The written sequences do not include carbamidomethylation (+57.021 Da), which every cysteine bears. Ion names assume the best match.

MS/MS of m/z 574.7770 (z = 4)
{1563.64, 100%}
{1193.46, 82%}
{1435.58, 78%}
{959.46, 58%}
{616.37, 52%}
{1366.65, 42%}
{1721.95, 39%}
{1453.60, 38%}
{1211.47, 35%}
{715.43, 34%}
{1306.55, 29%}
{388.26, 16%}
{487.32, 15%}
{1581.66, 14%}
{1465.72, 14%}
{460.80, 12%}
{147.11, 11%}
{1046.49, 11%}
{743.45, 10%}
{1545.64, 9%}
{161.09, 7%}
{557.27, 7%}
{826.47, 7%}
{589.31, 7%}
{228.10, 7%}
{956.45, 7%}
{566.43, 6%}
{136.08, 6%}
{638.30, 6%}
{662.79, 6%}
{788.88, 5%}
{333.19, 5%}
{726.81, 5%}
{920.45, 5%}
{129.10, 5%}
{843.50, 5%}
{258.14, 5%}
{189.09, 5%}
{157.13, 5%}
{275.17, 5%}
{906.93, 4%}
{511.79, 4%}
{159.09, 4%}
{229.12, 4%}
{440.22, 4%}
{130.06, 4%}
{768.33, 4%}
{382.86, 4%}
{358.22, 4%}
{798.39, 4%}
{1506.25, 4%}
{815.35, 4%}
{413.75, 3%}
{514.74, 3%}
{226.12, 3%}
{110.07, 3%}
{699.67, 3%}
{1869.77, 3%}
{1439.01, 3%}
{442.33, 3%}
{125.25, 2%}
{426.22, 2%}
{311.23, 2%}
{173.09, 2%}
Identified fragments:
147.11: y(1)
275.17: y(2)
388.26: y(3)
487.32: y(4)
616.37: y(5)
715.43: y(6)
358.22: y(6)²⁺
843.50: y(7)
1366.65: y(12)
1465.72: y(13)
956.45: y(17)²⁺
1211.47: b(12)
1453.60: b(14)
1581.66: b(15)
129.10: y(1)-H2O
258.14: y(2)-NH3
826.47: y(7)-NH3
788.88: y(14)-H2O²⁺
1193.46: b(12)-H2O
1306.55: b(13)-H2O
1435.58: b(14)-H2O
1563.64: b(15)-H2O
173.09: a(2)
161.09: int TS-CO
189.09: int TS
229.12: int EV
Best match: EAALTSEEVGADLEQVEVLQK and a calcium ion in place of two protons (+37.947 Da), position not fixed by the fragments (90%)
Protein match: Spectrin alpha chain, non-erythrocytic 1 (SPTAN1, Q13813)
Position in protein: 1111-1131
Organism: Homo sapiens
Measured neutral mass: 2295.079 Da

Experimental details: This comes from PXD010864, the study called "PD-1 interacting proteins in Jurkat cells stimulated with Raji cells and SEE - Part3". The origin of the sample is Homo sapiens. Conditions of this sample: strain: Jurkat T cells with Raji B cells; material: cell lysate; extract: Strep-Tactin affinity purification of PD-1 complexes. Protein digestion was performed with trypsin. Instrument of acquisition: Orbitrap Fusion Lumos. Fragment peaks have been charge-reduced to 1+ wherever their charge could be determined.